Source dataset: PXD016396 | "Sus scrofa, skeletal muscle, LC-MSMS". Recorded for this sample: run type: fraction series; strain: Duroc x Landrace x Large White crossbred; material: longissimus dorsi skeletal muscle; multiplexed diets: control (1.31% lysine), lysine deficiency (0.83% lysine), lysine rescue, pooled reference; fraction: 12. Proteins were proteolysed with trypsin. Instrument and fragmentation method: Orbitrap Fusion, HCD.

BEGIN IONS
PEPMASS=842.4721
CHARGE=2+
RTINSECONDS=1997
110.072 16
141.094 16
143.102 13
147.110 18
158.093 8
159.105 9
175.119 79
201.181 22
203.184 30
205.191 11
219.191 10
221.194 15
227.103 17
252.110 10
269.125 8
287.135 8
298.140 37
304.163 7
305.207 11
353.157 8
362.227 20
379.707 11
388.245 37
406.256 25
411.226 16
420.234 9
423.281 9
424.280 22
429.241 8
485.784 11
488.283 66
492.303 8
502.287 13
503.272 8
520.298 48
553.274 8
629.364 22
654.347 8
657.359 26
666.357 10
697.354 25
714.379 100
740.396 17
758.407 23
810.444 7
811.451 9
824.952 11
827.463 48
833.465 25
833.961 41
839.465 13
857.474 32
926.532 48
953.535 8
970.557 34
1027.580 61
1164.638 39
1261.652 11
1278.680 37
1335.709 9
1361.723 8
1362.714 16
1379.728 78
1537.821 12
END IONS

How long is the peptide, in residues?
The peptide is 12 residues long.

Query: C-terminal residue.
R (arginine).

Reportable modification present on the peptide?
Yes: an iTRAQ 8-plex tag on the N-terminus.

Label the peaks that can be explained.
175.12 is y_1, 304.16 is y_2, 488.28 is y_4, 714.38 is y_6, 827.46 is y_7, 926.53 is y_8, 1027.58 is y_9, 1164.64 is y_10, 1278.68 is y_11, 406.26 is b_1, 520.30 is b_2, 657.36 is b_3, 758.41 is b_4, 857.47 is b_5, 970.56 is b_6, 485.78 is b_6 2+, 158.09 is y_1-NH3, 287.14 is y_2-NH3, 697.35 is y_6-NH3, 810.44 is y_7-NH3, 1261.65 is y_11-NH3, 502.29 is b_2-H2O, 503.27 is b_2-NH3, 740.40 is b_4-H2O, 839.47 is b_5-H2O, 953.54 is b_6-NH3, 492.30 is a_2, 629.36 is a_3, 833.47 is precursor-H2O 2+, 833.96 is precursor-NH3 2+, 227.10 is int. PE, 252.11 is int. NH, 298.14 is int. PEA, 353.16 is int. NHT, 411.23 is int. LPEA, 110.07 is imm(H)

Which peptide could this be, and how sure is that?
[iTRAQ8plex]-TNHTVLPEALER
P(correct): 0.99

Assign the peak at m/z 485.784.
You are looking at b_6 2+ at m/z 485.784, which corresponds to the first 6 residues (TNHTVL), charge 2+.